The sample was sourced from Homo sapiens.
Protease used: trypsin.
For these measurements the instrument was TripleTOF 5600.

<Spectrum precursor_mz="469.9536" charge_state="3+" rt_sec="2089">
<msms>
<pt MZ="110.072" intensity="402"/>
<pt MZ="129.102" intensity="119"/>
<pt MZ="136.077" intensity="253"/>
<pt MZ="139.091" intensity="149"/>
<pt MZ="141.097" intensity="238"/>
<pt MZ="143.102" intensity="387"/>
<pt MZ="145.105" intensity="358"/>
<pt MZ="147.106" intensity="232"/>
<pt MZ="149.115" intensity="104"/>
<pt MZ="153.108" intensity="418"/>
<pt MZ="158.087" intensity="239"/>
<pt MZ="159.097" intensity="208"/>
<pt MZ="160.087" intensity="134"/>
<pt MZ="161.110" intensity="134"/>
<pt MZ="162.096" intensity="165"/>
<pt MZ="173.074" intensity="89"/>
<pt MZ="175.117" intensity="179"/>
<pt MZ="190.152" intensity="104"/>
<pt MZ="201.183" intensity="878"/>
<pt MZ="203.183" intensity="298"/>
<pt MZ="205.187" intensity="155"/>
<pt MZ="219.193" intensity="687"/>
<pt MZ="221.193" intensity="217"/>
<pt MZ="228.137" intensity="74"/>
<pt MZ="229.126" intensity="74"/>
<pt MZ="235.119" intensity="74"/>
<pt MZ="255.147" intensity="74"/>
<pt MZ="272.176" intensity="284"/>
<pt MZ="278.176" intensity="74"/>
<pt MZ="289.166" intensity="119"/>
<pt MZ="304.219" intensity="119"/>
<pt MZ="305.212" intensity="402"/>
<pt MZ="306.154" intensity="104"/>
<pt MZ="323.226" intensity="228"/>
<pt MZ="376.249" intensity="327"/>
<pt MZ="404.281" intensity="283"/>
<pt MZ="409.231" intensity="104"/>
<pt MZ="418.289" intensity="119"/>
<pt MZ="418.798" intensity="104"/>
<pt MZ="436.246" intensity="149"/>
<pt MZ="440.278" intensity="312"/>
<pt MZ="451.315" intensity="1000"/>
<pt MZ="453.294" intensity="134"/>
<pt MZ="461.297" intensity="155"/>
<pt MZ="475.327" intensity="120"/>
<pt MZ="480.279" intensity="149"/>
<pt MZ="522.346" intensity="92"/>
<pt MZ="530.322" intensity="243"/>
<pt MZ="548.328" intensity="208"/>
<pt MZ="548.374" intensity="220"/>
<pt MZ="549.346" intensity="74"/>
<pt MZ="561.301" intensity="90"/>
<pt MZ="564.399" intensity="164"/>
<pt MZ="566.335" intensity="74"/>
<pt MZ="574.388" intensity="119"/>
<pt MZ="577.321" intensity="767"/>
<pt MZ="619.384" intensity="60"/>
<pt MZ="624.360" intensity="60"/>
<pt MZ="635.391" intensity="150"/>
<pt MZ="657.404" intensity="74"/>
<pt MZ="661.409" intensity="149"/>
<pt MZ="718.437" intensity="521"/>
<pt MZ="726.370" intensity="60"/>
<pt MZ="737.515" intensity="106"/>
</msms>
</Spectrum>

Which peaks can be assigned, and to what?
y1 175.117
y2 272.176
y3 409.231
y5 577.321
y5^2+ 289.166
b1 404.281
b2 461.297
b3 548.328
b4 661.409
b5 718.437
y2-17 255.147
b3-18 530.322
int(PAH) 306.154
imm. H 110.072
cleaved tag 305.212

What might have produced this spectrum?
(itraq8)-VGSLGLPAHPR
Confidence: very strong

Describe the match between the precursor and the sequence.
Theoretical m/z 469.9506; mass error +6.3 ppm.

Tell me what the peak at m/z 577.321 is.
Ion y5 is the peak at m/z 577.321: the last 5 residues (PAHPR), charge 1+.

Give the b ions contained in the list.
b1, b2, b3, b4 and b5.

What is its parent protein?
Golgin subfamily A member 3 (GOLGA3, Q08378), residues 223 to 233.